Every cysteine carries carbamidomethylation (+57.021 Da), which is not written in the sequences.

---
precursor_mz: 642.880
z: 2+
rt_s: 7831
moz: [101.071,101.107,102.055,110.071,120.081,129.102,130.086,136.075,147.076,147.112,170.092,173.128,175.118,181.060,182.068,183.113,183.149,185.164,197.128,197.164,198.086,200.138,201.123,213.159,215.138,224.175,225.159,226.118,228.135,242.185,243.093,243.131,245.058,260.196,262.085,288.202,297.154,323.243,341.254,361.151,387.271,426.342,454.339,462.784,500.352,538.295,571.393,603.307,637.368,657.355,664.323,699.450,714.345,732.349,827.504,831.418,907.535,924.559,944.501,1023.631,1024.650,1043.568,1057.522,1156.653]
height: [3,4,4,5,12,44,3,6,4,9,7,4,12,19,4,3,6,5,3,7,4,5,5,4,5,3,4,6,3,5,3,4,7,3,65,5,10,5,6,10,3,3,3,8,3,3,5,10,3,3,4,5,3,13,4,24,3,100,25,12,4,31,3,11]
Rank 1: KLVIVEGELER
Probability correct: 98%
Modifications: none
Formula: C57H101N15O18
Monoisotopic mass: 1283.7449 Da
Backbone bonds with an ion: 7 of 10
Residues whose order the peaks leave open: G7-E10
Marked peaks: 101.107 a1; 102.055 E immonium; 175.118 y1; 224.175 b2-18; 225.159 b2-17; 242.185 b2; 323.243 b3-18; 341.254 b3; 426.342 a4; 454.339 b4; 603.307 y5; 714.345 y6-18; 732.349 y6; 831.418 y7; 944.501 y8; 1043.568 y9; 1156.653 y10
Probably mixed in: NM(ox)VPQQALVIR [z=2] - 262.085 b2; 288.202 y2; 361.151 b3; 387.271 y3; 500.352 y4; 571.393 y5; 699.450 y6; 827.504 y7; 924.559 y8; 1023.631 y9

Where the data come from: Material from Danio rerio was analysed. Conditions of this sample: material: whole brain homogenate. For digestion, trypsin was used. Analysis was carried out on Q Exactive.